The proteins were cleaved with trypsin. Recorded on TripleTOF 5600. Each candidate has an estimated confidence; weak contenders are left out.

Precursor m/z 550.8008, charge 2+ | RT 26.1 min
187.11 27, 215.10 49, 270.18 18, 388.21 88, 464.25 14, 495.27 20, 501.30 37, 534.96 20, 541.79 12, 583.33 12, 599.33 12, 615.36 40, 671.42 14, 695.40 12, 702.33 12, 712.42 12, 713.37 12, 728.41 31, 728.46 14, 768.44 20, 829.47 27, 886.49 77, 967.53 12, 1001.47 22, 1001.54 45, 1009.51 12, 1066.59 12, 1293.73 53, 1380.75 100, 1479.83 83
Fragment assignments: 187.11 = a2 | 215.10 = b2 | 388.21 = y4 | 501.30 = y5 | 541.79 = parent-H2O++ | 615.36 = y6 | 713.37 = b7 | 829.47 = y8 | 886.49 = y9 | 1001.54 = y10
ID: VDGTINLPGSK [very strong]
PTMs: none
Elemental formula: C47H81N13O17
Bonds covered: 6 of 10
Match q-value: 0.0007
From protein: 3-phosphoshikimate 1-carboxyvinyltransferase (aroA, P0A6D4)
Residues: 12-22
Organism: Escherichia coli
Precursor neutral mass: 1099.587 Da